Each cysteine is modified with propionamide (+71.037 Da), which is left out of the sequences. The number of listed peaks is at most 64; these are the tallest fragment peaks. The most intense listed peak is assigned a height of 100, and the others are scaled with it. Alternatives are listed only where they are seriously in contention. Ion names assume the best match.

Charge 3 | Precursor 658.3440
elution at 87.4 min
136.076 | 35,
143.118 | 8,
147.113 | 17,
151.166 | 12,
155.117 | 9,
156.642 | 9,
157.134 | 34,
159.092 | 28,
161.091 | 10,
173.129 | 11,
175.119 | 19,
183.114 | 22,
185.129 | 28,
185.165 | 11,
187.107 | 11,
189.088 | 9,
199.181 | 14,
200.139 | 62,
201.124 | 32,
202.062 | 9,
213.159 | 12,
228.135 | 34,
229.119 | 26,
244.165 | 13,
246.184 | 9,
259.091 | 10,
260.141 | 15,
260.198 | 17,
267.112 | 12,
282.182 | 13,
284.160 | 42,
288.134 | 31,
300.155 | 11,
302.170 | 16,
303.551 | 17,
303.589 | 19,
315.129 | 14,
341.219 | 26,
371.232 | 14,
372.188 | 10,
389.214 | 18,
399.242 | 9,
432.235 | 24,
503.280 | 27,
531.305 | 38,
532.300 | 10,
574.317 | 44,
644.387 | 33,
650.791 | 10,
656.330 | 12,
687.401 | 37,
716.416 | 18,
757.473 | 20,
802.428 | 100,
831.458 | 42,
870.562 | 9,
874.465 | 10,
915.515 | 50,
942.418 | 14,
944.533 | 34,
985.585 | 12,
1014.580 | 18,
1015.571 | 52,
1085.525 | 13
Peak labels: 147.113 (y1); 159.092 (Imm-W); 200.139 (a2); 228.135 (b2); 260.198 (y2); 300.155 (int DIA); 315.129 (int ADQ); 341.219 (b3); 371.232 (y3-NH3); 503.280 (y4); 574.317 (y5); 687.401 (y6); 802.428 (y7); 915.515 (y8); 942.418 (b8-NH3); 1014.580 (y9)
Sequences that fit:
1. NLLSSWEEVIDIADQLK (99%)
Modifications: none; Formula: C88H141N21O30; Theoretical neutral mass: 1972.0153 Da; Precursor error: -2.6 ppm; Explained intensity: 37%; Backbone bonds with an ion: 10 of 16; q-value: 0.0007; Precursor neutral mass: 1972.010 Da
Further peaks fit a co-eluting peptide: TSIAIDTIINQK, charge 2, m/z 658.87; its peaks: 189.088 (b2); 302.170 (b3); 389.214 (y3); 831.458 (y7); 1015.571 (y9)

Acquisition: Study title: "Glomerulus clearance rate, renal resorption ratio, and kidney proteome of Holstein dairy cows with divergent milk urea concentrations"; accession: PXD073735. The sample analysed here came from Bos taurus. Sample details: strain: German Holstein; material: kidney cortex and medulla; medium: total mixed ration, 15% crude protein. Digestion of the proteins employed trypsin. Measured on Q Exactive HF.